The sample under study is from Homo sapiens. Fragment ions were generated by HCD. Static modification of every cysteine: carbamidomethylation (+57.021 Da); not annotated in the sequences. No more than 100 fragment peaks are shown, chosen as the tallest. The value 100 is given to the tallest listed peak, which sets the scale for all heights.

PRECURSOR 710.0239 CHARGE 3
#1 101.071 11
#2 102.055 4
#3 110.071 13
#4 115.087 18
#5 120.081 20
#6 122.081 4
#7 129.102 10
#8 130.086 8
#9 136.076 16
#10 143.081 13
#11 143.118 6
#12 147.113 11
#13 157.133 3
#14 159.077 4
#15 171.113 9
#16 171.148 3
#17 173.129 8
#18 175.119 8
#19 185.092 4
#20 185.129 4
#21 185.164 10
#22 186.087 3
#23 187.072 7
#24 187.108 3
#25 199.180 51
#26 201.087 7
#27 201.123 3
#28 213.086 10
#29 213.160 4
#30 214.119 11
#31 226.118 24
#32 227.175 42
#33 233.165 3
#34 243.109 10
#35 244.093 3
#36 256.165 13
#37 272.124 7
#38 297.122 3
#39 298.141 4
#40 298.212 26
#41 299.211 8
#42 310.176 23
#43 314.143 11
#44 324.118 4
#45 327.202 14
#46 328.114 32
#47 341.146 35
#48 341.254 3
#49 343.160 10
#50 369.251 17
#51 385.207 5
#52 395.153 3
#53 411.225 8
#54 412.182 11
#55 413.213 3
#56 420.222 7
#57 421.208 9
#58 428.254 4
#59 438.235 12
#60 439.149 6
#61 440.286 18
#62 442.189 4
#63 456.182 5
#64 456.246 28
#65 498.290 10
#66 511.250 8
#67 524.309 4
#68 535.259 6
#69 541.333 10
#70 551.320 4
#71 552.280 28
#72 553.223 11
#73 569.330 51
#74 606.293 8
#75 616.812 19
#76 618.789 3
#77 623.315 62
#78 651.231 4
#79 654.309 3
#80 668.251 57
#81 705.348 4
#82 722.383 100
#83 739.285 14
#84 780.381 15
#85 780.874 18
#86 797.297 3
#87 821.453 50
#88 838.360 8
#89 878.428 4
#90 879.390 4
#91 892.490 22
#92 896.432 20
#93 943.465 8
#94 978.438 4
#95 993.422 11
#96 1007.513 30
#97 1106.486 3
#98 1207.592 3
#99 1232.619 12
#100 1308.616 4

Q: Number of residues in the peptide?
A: Peptide length = 20 residues.

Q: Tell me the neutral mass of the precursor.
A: Taking the proton mass 1.00728 off the m/z and then multiplying by 3 gives 2127.050 Da.

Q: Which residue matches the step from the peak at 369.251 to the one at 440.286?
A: The peaks are 71.035 apart, matching alanine (A) with residue mass 71.037.

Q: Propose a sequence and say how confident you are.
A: LLAAAEPDDPQDAVVANQYK (confidence 0.99)

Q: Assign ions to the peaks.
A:
y1	147.11
y2	310.18
y3	438.24
y4	552.28
y5	623.32
y6	722.38
y7	821.45
y7^2	411.23
y8	892.49
y9	1007.51
y11	1232.62
y11^2	616.81
b2	227.18
b3	298.21
b4	369.25
b5	440.29
b6	569.33
b9	896.43
y1-H2O	129.10
y1-NH3	130.09
y3-H2O	420.22
y3-NH3	421.21
y4-NH3	535.26
y5-NH3	606.29
y6-NH3	705.35
b6-H2O	551.32
b9-H2O	878.43
a2	199.18
a4	341.25
a6	541.33
internal AA-CO	115.09
internal AA	143.08
internal AV-CO	143.12
internal LA-CO	157.13
internal DA-CO	159.08
internal AV	171.11
internal PD-CO	185.09
internal LA	185.13
internal AN	186.09
internal DA	187.07
internal AE	201.09
internal PD	213.09
internal AAA	214.12
internal PQ	226.12
internal NQ	243.11
internal QD	244.09
internal LAA	256.17
internal AAE	272.12
internal AEP	298.14
internal ANQ	314.14
internal LAAA	327.20
internal PDD	328.11
internal DPQ	341.15
internal AAAE	343.16
internal DAVV	385.21
internal PQDA	412.18
internal VANQ	413.21
internal PQDAV	511.25
internal PDDPQ	553.22
internal PDDPQD	668.25
immonium Q	101.07
immonium E	102.06
immonium Y	136.08

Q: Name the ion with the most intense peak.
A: The peak at m/z 722.383 is the ion y6, which here means the last 6 residues (VANQYK), charge 1+.

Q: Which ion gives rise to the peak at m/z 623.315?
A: m/z 623.315 is y5: the last 5 residues (ANQYK), charge 1+.

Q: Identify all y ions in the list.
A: y1, y2, y3, y4, y5, y6, y7, y8, y9 and y11.